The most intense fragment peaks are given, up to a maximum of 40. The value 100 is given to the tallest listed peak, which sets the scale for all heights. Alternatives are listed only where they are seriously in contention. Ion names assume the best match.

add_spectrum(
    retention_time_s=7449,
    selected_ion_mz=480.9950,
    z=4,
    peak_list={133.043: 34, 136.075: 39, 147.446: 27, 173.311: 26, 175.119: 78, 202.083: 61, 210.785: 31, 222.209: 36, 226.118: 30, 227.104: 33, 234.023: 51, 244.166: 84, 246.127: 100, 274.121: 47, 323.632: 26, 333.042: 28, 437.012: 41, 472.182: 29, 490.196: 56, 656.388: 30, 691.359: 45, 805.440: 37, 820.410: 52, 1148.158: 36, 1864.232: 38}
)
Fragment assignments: 175.119 y1 | 691.359 y5 | 820.410 y6 | 274.121 b2 | 490.196 b4 | 472.182 b4-H2O | 133.043 a1 | 246.127 a2 | 202.083 SN internal
Sequence: C[Carbamidomethyl]LSELASNLLEHEIHR (confidence 0.90)
PTMs: carbamidomethylation on C1
Elemental formula: C81H133N25O27S
Calculated monoisotopic mass: 1919.9523 Da
Precursor error: -0.8 ppm
Intensity explained: 46%
Protein: Uncharacterized protein (LtaPh_3549900, A0A640KU21)
Protein positions: 944-959
Protein's organism: Leishmania tarentolae
Order not shown by the fragments: C1-L2, S3-E4, L5-L10, H12-H15

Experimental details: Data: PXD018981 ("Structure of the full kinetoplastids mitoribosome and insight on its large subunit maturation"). The study's record names Leishmania tarentolae and Trypanosoma cruzi cruzi. Cryo-EM study of mitoribosomes purified from the kinetoplastid parasites Leishmania tarentolae and Trypanosoma cruzi. Proteomics of the purified mitoribosome samples identifies their protein composition. The two species are analysed separately, without a treatment comparison. The digestion used trypsin. Precursors were fragmented using HCD; instrument: Q Exactive.